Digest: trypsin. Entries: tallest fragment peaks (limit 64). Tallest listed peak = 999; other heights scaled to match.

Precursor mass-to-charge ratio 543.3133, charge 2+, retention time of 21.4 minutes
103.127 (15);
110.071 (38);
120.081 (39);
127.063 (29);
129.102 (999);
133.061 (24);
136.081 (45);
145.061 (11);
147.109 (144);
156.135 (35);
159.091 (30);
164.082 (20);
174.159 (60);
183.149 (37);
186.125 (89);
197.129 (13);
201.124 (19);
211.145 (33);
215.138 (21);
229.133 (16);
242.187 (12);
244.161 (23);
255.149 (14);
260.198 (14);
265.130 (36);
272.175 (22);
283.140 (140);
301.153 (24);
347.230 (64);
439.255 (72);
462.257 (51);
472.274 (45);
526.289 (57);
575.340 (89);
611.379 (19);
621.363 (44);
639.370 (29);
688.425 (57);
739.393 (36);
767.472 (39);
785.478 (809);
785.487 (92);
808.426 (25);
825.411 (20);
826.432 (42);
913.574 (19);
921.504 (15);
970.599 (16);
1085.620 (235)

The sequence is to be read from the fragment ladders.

The precursor, m/z 543.3133 with charge state 2+, has neutral mass 1084.612 Da.

From a start of water plus a proton (19.018), the y ions read from the C-terminal end:
y2 260.198: +241.180 = possibly K + L/I (order not shown)
y3 347.230: +87.032 = S
y4 462.257: +115.027 = D
y5 575.340: +113.083 = L/I
y6 688.425: +113.085 = L/I
y7 785.478: +97.053 = P
y8 913.574: +128.096 = K
y9 970.599: +57.025 = G
MH+ minus the last y ion: 115.02 = maybe D

b series | from N-terminus | start H+ (1.007):
b ion 301.153: +300.146 = a stretch that the mass alone does not identify
b ion 739.393: +438.240 = a stretch that the mass alone does not identify
b ion 826.432: +87.039 = S
Last b -> MH+ - H2O (whole peptide): 241.18 = possibly K + L/I (order not shown)

Sequence with mass gaps: [gap 115.02]GKPLLDS[gap 241.180]. Each L may be isoleucine.

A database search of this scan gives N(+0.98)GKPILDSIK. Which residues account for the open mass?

N(+0.98) weighs 115.027, for the gap of 115.02.
IK weighs 241.179, for the gap of 241.180.
Whole peptide: calculated 1084.613 Da, measured 1084.612.

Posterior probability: 0.99
Interpreted peaks: 260.198 y2, 347.230 y3, 462.257 y4, 575.340 y5, 688.425 y6, 785.478 y7, 913.574 y8, 970.599 y9, 301.153 b3, 739.393 b7, 826.432 b8, 129.102 y1-18, 242.187 y2-18, 767.472 y7-18, 283.140 b3-18, 808.426 b8-18, 921.504 b9-18, 145.061 a2, 1085.620 precursor, 439.255 PILD internal, 526.289 PILDS internal, 639.370 PILDSI internal